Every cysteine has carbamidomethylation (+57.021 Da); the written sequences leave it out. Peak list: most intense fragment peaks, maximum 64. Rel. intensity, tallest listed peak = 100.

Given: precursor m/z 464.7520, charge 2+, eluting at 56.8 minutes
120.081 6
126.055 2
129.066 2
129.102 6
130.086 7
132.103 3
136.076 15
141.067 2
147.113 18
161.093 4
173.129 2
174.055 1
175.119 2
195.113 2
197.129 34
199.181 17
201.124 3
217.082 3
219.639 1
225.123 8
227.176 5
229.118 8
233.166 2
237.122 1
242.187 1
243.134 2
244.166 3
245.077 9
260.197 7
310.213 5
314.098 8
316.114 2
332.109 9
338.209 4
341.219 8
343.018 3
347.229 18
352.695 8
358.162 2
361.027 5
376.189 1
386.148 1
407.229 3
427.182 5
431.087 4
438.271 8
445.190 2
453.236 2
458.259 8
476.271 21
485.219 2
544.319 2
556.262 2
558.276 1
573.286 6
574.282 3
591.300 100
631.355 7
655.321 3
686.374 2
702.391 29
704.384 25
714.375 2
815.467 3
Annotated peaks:
- y5, 591.300
- a2, 197.129
- y6, 704.384
- y4, 476.271
- y3, 347.229
- y1, 147.113
- int. LI-CO, 199.181
- int. DES, 332.109
- int. DE, 245.077
- int. DES-H2O, 314.098
- y4-H2O, 458.259
- y6^2, 352.695
- int. ID, 229.118
- b2, 225.123
- y2, 260.197
- y1-NH3, 130.086
- y1-H2O, 129.102
- y5-H2O, 573.286
- a3, 310.213
- int. LI, 227.176
- b3, 338.209
- int. SL, 201.124
- int. ES, 217.082
- int. IDES, 445.190
- int. SL-CO, 173.129
- int. IDE, 358.162
- b4, 453.236
- y6-H2O, 686.374
- y2-H2O, 242.187
Top candidate: (-17.03)-QLIDESLK
How sure: 0.99
Other possibilities: none
Modifications: cyclisation to pyroglutamate on the N-terminus | Elemental formula: C41H69N9O15 | Bonds covered: 6 of 7 | Source protein: Carboxypeptidase (AO090012000706, Q2UC77) | Organism: Aspergillus oryzae | Order not fixed by the main ion series: Q1-L2

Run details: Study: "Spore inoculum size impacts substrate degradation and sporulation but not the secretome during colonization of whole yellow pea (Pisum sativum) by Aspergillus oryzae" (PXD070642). The study's record names Lathyrus oleraceus and Aspergillus oryzae RIB40. Proteins were cut into peptides with trypsin. The instrument was Orbitrap Exploris 480.